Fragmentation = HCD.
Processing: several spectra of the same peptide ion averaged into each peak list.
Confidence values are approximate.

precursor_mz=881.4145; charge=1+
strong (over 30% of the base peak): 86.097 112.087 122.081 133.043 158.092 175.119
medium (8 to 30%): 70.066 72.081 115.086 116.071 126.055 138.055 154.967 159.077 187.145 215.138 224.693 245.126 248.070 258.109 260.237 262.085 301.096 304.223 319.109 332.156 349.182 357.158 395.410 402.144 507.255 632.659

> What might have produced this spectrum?
- ITC(+57.02)SASSR (confident, 99%)

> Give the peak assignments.
86.10 → imm. L/I
112.09 → imm. R-NH3
133.04 → imm. C(cam)
175.12 → y1
187.15 → a2
215.14 → b2
301.10 → int C(+57.02)SA-H2O
319.11 → int C(+57.02)SA
349.18 → y3
507.26 → y5